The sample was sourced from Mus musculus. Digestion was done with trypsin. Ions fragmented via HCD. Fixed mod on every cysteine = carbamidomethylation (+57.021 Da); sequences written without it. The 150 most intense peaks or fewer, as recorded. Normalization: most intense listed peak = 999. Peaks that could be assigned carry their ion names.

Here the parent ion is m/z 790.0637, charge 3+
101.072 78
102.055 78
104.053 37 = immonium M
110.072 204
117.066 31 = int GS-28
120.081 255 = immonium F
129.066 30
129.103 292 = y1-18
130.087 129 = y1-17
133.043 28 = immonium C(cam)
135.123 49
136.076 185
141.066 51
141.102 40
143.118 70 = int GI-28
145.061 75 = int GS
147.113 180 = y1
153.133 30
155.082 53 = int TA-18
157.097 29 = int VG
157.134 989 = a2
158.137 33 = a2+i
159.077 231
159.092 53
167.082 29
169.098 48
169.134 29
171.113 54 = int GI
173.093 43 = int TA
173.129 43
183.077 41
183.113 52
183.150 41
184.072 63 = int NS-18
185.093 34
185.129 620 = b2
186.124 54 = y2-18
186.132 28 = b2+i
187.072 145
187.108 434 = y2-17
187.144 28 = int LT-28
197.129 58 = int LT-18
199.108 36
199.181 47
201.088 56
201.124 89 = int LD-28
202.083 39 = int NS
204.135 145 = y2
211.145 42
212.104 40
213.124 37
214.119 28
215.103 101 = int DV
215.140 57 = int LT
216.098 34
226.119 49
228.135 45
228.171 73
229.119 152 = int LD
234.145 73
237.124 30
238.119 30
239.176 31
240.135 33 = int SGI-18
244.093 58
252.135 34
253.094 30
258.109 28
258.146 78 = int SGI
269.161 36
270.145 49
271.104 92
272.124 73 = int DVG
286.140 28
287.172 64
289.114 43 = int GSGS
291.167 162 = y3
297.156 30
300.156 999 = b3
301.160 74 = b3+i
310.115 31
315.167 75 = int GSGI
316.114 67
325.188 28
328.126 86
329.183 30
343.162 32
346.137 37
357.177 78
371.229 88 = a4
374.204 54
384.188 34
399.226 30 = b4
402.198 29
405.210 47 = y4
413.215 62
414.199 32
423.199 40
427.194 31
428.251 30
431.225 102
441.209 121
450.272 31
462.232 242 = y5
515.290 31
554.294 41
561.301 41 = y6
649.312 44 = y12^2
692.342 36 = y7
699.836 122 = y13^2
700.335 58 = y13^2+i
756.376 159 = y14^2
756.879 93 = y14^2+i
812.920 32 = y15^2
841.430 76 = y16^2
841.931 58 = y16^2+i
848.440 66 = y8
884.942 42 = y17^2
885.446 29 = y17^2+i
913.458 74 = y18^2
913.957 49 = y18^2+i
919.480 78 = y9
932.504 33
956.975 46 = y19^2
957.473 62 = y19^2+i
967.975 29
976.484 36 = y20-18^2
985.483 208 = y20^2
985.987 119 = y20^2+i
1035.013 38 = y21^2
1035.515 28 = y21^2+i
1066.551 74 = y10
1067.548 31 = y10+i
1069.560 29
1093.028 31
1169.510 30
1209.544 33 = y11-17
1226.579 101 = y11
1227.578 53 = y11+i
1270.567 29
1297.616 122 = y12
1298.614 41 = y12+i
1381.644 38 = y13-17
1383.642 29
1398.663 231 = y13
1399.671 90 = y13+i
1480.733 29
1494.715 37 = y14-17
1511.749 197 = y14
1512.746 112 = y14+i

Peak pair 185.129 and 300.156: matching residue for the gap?
Delta = 115.027; match: aspartate (D) (residue mass 115.027).

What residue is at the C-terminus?
Lysine (K)

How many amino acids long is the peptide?
It contains 24 residues.

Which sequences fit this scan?
ALDVGSGSGILTACFARMVGNSGK
Posterior probability: 99%
Next best: none

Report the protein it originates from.
Protein-L-isoaspartate(D-aspartate) O-methyltransferase (Pcmt1, P23506), residues 82 to 105.

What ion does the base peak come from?
m/z 300.156 = b3; the first 3 residues (ALD), charge 1+.

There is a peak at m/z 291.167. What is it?
The ion observed at m/z 291.167 is y3. It represents the last 3 residues (SGK), charge 1+.